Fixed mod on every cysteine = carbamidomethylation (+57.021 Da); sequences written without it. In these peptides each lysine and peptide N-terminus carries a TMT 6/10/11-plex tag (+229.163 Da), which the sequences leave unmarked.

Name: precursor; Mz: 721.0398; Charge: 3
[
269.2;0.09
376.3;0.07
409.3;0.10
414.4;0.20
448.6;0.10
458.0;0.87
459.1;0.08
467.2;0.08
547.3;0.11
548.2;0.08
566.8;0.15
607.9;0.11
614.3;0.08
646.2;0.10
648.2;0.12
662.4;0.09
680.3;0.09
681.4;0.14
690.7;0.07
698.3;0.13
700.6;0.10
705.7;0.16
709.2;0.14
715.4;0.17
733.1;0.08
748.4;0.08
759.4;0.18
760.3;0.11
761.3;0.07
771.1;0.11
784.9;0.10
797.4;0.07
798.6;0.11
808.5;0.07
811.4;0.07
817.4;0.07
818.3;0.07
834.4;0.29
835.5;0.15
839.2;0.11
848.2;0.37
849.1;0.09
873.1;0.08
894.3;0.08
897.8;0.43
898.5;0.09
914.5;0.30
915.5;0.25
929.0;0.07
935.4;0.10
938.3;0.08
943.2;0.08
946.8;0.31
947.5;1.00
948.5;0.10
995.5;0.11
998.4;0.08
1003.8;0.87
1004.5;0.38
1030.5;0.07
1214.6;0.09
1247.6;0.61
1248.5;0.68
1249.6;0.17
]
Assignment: AMDTWLNADPHNVVVLH
Confidence in the match: 99%
Bond coverage: 13 of 16 | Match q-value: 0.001 | Protein: Tensin-1 (TNS1, Q9HBL0) | Protein positions: 221-237 | Species: Homo sapiens
Interpreted peaks:
y8(2+) 458.0
b16(2+) 1003.8
b9 1247.6
b14(2+) 897.8
b13(2+) 848.2
b15(2+) 946.8
y8 914.5
b5 834.4
p-H2O(3+) 715.4
b5 13C 835.5
b8(2+) 566.8
b4 648.2
b3 547.3
y11(2+) 607.9
b12(2+) 798.6
y7(2+) 409.3
y6-H2O 662.4
y11 1214.6
y6 680.3
y2 269.2
y4 467.2
y13-H2O(2+) 748.4
y7 817.4

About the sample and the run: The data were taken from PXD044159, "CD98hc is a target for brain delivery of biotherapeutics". Derived from Homo sapiens. Protease for the digest: trypsin. The instrument was Orbitrap Fusion, and the fragmentation method was CID. Fragment masses are of low resolution, good to about 0.5 m/z.